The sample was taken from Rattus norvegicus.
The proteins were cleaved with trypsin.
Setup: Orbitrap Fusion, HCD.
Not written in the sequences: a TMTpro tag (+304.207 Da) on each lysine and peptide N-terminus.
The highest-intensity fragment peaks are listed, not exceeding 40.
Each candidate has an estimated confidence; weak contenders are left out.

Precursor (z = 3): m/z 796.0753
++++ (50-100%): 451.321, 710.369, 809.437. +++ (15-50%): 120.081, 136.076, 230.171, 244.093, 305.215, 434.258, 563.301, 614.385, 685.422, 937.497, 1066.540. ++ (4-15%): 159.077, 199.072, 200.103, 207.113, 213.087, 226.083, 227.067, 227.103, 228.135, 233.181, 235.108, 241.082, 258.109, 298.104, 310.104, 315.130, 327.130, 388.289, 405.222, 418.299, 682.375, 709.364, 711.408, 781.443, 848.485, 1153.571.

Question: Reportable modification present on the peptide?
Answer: The answer is no.

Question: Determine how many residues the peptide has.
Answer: A total of 15 residues.

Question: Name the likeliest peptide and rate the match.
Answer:
* EEFVQESAQDAYAYK	very high

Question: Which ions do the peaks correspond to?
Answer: {"imm F": 120.08, "imm Y": 136.08, "SA internal": 159.08, "AQ internal": 200.10, "AY-CO internal": 207.11, "VQ internal": 228.14, "AY internal": 235.11, "QD internal": 244.09, "QE internal": 258.11, "whole tag": 305.22, "AQD internal": 315.13, "b1": 434.26, "y1": 451.32, "b2": 563.30, "y2": 614.39, "a3": 682.38, "y3": 685.42, "b3": 710.37, "a4": 781.44, "b4": 809.44, "y4": 848.49, "b5": 937.50, "b6": 1066.54, "b7": 1153.57}

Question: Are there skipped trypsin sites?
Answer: It has none.

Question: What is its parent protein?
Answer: Solute carrier family 17 member 6 (Slc17a6, G3V851), residues 562 to 576.